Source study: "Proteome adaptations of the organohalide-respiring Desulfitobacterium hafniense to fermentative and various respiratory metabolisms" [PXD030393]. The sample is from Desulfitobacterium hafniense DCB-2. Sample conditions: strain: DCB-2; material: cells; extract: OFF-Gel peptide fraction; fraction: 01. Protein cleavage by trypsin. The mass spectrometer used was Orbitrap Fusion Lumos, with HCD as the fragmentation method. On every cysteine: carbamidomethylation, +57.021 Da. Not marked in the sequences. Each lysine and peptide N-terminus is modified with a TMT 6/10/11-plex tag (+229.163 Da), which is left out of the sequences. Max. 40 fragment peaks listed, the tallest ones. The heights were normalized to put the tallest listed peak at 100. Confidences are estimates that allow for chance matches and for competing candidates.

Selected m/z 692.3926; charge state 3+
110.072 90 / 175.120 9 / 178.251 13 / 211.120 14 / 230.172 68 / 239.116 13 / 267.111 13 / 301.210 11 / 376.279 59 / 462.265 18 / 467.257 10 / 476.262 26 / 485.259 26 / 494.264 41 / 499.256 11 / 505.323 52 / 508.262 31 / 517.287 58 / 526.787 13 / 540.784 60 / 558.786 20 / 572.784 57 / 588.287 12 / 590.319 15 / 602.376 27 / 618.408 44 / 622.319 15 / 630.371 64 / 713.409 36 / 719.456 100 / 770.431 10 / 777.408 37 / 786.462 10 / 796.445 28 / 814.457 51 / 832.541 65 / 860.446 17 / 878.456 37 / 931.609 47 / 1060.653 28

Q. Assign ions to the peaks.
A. 376.279 y1 +K, 505.323 y2 +E, 618.408 y3 +L, 719.456 y4 +T, 832.541 y5 +I, 931.609 y6 +V, 1060.653 y7 +E, 301.210 b1 +A, 517.287 b3 +SE, 630.371 b4 +I, 777.408 b5 +M[Oxidation], 878.456 b6 +T, 508.262 b7(2+) +H, 572.784 b8(2+) +E, 622.319 b9(2+) +V, 713.409 b5-CH4SO, 814.457 b6-CH4SO, 860.446 b6-H2O, 499.256 b7-H2O(2+), 602.376 a4, 211.120 internal-TH-CO, 239.116 internal-TH, 267.111 internal-HE, 110.072 Imm-H, 230.172 cleaved tag

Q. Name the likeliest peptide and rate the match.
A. ASEIM[Oxidation]THEVITLEK, probability 0.99

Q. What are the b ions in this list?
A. b1, b3, b4, b5, b6, b7, b8 and b9.